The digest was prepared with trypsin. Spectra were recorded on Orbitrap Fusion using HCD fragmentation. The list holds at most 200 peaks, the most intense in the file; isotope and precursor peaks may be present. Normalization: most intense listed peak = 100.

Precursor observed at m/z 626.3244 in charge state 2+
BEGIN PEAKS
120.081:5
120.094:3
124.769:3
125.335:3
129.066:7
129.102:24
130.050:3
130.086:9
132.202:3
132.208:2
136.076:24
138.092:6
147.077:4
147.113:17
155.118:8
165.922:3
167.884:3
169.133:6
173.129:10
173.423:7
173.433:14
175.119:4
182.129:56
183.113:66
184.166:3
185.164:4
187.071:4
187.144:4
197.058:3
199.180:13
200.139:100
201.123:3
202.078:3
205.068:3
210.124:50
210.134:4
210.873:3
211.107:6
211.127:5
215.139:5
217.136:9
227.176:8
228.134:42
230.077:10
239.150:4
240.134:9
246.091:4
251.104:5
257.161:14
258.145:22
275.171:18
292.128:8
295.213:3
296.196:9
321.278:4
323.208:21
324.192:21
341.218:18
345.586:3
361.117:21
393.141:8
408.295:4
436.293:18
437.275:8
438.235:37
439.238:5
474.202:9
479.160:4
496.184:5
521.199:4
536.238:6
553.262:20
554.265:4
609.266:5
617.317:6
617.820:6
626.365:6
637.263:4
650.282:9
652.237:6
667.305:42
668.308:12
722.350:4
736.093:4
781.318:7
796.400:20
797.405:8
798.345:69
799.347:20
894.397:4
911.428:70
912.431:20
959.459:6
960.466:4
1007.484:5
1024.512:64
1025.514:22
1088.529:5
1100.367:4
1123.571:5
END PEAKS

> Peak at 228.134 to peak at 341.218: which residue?
For a gap of 113.084, the match is leucine or isoleucine (L/I), with residue mass 113.084.

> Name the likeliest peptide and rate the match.
QVILMNDYQK
Posterior probability: 0.99
Not ruled out: nothing close

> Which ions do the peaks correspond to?
200.139 a2, 911.428 y7, 798.345 y6, 1024.512 y8, 210.124 b2-H2O, 667.305 y5, 228.134 b2, 438.235 y3, 136.076 immonium Y, 129.102 y1-H2O, 258.145 y2-NH3, 1025.514 y8 isotope, 361.117 internal MND, 323.208 b3-H2O, 324.192 b3-NH3, 553.262 y4, 912.431 y7 isotope, 796.400 b7-H2O, 799.347 y6 isotope, 275.171 y2, 436.293 b4-H2O, 341.218 b3, 147.113 y1, 257.161 y2-H2O, 199.180 internal IL-CO, 668.308 y5 isotope, 230.077 internal ND, 130.086 y1-NH3, 474.202 internal LMND, 650.282 y5-NH3, 227.176 internal IL, 797.405 b7-H2O isotope, 393.141 internal NDY, 437.275 b4-NH3, 292.128 internal YQ, 781.318 y6-NH3, 617.317 precursor-H2O^2, 211.107 b2-NH3, 959.459 b8-H2O, 617.820 precursor-H2O^2 isotope, 536.238 y4-NH3, 1123.571 y9, 439.238 y3 isotope, 1007.484 y8-NH3, 554.265 y4 isotope, 960.466 b8-H2O isotope, 894.397 y7-NH3, 521.199 internal NDYQ, 246.091 internal MN

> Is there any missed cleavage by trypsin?
The peptide contains none.

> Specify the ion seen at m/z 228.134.
The peak at m/z 228.134 belongs to b2, i.e. the first 2 residues (QV), charge 1+.

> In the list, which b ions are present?
b2 and b3.

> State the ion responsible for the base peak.
m/z 200.139 = a2; the first 2 residues (QV), charge 1+, minus CO.